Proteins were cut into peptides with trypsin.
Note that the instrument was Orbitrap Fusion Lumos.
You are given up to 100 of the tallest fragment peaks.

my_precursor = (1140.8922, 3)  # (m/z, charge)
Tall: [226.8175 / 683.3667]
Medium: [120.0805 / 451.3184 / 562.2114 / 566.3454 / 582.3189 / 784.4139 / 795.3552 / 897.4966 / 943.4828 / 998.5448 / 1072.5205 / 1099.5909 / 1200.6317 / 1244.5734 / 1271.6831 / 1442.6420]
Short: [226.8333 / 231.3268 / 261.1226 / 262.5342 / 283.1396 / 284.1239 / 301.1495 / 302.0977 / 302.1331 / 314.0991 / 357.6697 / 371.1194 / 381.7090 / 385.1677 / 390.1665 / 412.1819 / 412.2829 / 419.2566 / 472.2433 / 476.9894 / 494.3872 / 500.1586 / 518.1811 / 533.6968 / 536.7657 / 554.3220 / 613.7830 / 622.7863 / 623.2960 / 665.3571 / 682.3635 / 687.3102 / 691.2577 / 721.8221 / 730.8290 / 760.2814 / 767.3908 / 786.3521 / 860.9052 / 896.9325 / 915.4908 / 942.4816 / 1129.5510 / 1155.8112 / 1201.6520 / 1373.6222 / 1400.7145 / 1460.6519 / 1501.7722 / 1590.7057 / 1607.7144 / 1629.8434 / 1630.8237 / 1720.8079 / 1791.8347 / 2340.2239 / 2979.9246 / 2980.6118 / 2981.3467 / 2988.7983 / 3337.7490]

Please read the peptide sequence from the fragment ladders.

Precursor (3+) at m/z 1140.8922: neutral mass 3419.655 Da.

Here is the y series, read from the C-terminus and starting from water plus a proton (19.018):
y1 451.3184: +432.3006 = K(+304.21)
y2 566.3454: +115.0270 = D
y(n) 784.4139: +218.0685 = a gap (could be A + M(+15.99), or M + S, in either order)
y(n) 897.4966: +113.0827 = L/I
y(n) 998.5448: +101.0482 = T
y(n) 1099.5909: +101.0461 = T
y(n) 1200.6317: +101.0408 = T
y(n) 1271.6831: +71.0514 = A
y(n) 1400.7145: +129.0314 = E
y(n) 1501.7722: +101.0577 = T
MH+ minus the last y ion: 1918.89 = a gap, left open

b series (read from the N-terminus; start 1.007, a proton):
b1 419.2566: +418.2493 = N with the terminal +304.21
b2 582.3189: +163.0623 = Y
b3 683.3667: +101.0478 = T
b5 943.4828: +260.1161 = a gap (could be L/I + M(+15.99), or P + Y, in either order)
b6 1072.5205: +129.0377 = E
b7 1129.5510: +57.0305 = G
b8 1244.5734: +115.0224 = D
b9 1373.6222: +129.0488 = E
b10 1460.6519: +87.0297 = S
b11 1607.7144: +147.0625 = F
b12 1720.8079: +113.0935 = L/I
b13 1791.8347: +71.0268 = A

The complement of y 1501.7722 lies 128.06 from b 1791.8347: a gap (could be Q, or A + G, in either order)

Together the steps give (+304.21)-NYT[260.1161]EGDESFLA[128.06]TEATTTL[218.0685]DK(+304.21), with each open stretch written as its mass. Read L as L or I.

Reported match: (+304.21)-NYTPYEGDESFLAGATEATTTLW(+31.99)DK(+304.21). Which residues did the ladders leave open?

260.1161 = PY (calculated 260.116)
128.06 = GA (calculated 128.059)
218.0685 = W(+31.99) (calculated 218.069)
Whole peptide: calculated 3419.654 Da, measured 3419.655.

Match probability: 90%
Ions assigned:
m/z 683.3667: b3
m/z 1072.5205: b6
m/z 784.4139: y3
m/z 451.3184: y1
m/z 566.3454: y2
m/z 897.4966: y4
m/z 998.5448: y5
m/z 943.4828: b5
m/z 582.3189: b2
m/z 1099.5909: y6
m/z 1200.6317: y7
m/z 562.2114: internal-PYEGD
m/z 1442.6420: b10-H2O
m/z 120.0805: imm(F)
m/z 1271.6831: y8
m/z 1244.5734: b8
m/z 1607.7144: b11
m/z 390.1665: internal-PYE
m/z 691.2577: internal-PYEGDE
m/z 1400.7145: y9
m/z 1460.6519: b10
m/z 1373.6222: b9
m/z 767.3908: y3-NH3
m/z 1791.8347: b13
m/z 1129.5510: b7
m/z 1720.8079: b12
m/z 419.2566: b1
m/z 1501.7722: y10
m/z 665.3571: b3-H2O
m/z 302.0977: internal-EGD
m/z 284.1239: internal-ATE-H2O
m/z 915.4908: a5
m/z 301.1495: internal-AGAT
m/z 302.1331: internal-ATE
m/z 554.3220: a2
m/z 261.1226: internal-PY